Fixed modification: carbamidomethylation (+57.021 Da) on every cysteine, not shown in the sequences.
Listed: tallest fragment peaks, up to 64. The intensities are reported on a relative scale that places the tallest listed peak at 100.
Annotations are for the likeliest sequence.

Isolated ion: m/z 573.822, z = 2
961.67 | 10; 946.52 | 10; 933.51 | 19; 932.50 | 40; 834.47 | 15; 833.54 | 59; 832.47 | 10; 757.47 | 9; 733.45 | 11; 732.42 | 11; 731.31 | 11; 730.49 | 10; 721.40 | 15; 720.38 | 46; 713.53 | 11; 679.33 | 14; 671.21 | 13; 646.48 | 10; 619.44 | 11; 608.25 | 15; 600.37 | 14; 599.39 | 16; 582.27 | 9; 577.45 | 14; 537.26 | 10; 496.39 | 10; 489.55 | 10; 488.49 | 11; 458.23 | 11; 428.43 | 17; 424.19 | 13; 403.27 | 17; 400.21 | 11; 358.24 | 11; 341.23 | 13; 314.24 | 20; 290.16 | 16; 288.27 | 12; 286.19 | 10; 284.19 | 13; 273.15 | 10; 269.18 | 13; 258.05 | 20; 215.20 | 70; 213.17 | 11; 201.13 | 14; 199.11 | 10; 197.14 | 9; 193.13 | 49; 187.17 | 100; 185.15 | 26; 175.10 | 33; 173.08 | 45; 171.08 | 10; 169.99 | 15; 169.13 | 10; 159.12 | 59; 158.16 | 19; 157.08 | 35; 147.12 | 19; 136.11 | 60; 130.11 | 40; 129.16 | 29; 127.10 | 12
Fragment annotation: 175.10 is y1 +R | 403.27 is y3 +VE | 619.44 is y5 +TD | 720.38 is y6 +T | 833.54 is y7 +L | 932.50 is y8 +V | 215.20 is b2 +TL | 314.24 is b3 +V | 157.08 is y1-H2O | 197.14 is b2-H2O | 187.17 is a2 | 286.19 is a3 or y2-H2O | 721.40 is y6 13C | 834.47 is y7 13C | 933.51 is y8 13C
Best match: TLVLTTDVER
Match confidence: 99%
Formula: C49H87N13O18; Calculated mass: 1145.6292 Da; Explained intensity: 38%; Precursor neutral mass: 1145.629 Da; Residues whose order the peaks leave open: T1-L2, T6-D7, V8-E9

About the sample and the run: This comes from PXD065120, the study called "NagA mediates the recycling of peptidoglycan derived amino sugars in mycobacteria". This one is from Mycolicibacterium smegmatis. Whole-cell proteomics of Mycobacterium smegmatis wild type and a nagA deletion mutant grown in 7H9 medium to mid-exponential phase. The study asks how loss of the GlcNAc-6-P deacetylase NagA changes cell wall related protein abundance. Sample conditions: material: whole cells; medium: Middlebrook 7H9; time: mid-exponential phase (OD600 0.8); genotype: wild type. The peptides come from proteins digested with trypsin. The instrument in this experiment was Orbitrap Fusion. Fragment tolerance: 0.5 m/z.